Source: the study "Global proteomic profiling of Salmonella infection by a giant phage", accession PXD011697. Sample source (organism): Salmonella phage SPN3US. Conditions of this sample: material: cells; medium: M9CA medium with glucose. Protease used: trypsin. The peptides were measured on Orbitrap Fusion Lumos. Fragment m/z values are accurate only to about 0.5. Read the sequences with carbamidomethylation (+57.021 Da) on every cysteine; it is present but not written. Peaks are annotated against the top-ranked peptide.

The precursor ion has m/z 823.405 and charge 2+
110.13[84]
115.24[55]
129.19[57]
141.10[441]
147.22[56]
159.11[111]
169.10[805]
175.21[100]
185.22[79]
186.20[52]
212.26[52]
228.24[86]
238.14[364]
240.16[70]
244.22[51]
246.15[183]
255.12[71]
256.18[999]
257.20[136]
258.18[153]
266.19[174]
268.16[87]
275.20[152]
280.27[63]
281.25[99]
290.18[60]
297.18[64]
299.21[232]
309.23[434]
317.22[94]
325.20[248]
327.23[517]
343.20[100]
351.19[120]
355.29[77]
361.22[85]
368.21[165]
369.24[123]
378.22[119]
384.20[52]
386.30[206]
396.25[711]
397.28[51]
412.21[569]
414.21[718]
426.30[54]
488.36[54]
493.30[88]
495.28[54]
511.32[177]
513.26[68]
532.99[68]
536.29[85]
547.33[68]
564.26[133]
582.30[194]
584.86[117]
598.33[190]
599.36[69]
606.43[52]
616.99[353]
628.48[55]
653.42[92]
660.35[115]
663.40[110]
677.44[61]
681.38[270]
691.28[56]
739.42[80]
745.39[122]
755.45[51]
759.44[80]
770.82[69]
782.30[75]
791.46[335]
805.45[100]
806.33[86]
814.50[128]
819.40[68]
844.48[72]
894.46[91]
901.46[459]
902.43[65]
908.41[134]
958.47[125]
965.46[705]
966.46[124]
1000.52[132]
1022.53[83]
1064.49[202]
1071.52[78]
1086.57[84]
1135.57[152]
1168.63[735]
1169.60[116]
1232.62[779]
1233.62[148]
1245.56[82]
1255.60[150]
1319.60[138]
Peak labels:
m/z 147.22: y1 +K
m/z 275.20: y2 +Q
m/z 412.21: y3 +H
m/z 598.33: y5 +SV
m/z 745.39: y6 +M[Oxidation]
m/z 908.41: y7 +Y
m/z 965.46: y8 +G
m/z 1064.49: y9 +V
m/z 532.99: y9(2+)
m/z 1232.62: y11 +PA
m/z 616.99: y11(2+)
m/z 1319.60: y12 +S
m/z 660.35: y12(2+)
m/z 739.42: y14(2+) +SA
m/z 169.10: b2 +PA
m/z 256.18: b3 +S
m/z 327.23: b4 +A
m/z 414.21: b5 +S
m/z 582.30: b7 +PA
m/z 681.38: b8 +V
m/z 901.46: b10 +GY
m/z 129.19: y1-H2O
m/z 258.18: y2-NH3
m/z 238.14: b3-H2O
m/z 309.23: b4-H2O
m/z 396.25: b5-H2O
m/z 564.26: b7-H2O
m/z 663.40: b8-H2O
m/z 141.10: a2
m/z 228.24: a3
m/z 299.21: a4
m/z 386.30: a5
m/z 653.42: a8
m/z 493.30: b6-H2O or y4-H2O
m/z 511.32: y4 or b6
m/z 1135.57: y10 or b12
m/z 814.50: p-H2O(2+)
m/z 110.13: imm H
m/z 397.28: b5-H2O+i
m/z 599.36: y5+i
m/z 902.43: b10+i
m/z 966.46: y8+i
m/z 1233.62: y11+i
Shortlist:
1. PASASPAVGYM[Oxidation]SVHQK, 99%
PTMs: oxidation on M11
Elemental formula: C71H112N20O23S
Intensity explained: 66%
Bonds covered: 12 of 15
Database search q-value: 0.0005